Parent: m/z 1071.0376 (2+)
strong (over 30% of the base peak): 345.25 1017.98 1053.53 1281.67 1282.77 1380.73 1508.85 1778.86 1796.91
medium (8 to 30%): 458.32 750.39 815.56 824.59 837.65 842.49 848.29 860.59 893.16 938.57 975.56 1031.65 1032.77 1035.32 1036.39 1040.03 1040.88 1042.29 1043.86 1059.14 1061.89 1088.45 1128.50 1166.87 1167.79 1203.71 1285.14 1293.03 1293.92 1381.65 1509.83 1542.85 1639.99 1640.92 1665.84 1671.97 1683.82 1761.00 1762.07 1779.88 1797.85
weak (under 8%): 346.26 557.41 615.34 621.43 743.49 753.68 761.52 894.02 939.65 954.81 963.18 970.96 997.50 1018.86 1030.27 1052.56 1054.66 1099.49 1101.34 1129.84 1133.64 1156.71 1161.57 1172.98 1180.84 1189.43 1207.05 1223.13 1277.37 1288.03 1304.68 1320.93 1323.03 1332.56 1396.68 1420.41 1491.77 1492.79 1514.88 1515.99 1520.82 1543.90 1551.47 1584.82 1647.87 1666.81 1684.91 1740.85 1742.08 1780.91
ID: LSLSTMQVDIDTSEYIPTK, probability 0.99
Mods: none
Theoretical neutral mass: 2140.0610 Da
Mass error: -0.1 ppm
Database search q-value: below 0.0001
Measured neutral mass: 2140.061 Da
Residues the ladder does not order: L1-S2, L3-S4, P17-K19
Interpreted peaks:
345.25 y3
458.32 y4
615.34 b6-H2O
621.43 y5
743.49 b7-H2O
750.39 y6
761.52 b7
837.65 y7
842.49 b8-H2O
860.59 b8
938.57 y8
939.65 y8 M+1
970.96 y17 2+
975.56 b9
1053.53 y9
1054.66 y9 M+1
1061.89 parent-H2O 2+
1203.71 b11
1281.67 y11
1282.77 y11 M+1
1304.68 b12
1380.73 y12
1381.65 y12 M+1
1491.77 y13-NH3
1508.85 y13
1509.83 y13 M+1
1520.82 b14
1639.99 y14
1640.92 y14 M+1
1665.84 b15-H2O
1683.82 b15
1684.91 b15 M+1
1740.85 y15
1778.86 b16-H2O
1796.91 b16
1797.85 b16 M+1

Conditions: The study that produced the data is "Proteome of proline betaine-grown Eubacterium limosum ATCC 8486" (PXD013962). The analysed material came from Eubacterium limosum. Protease used: trypsin. Acquired on Orbitrap Fusion. Fragments were measured at unit resolution, so match them within 0.5 m/z.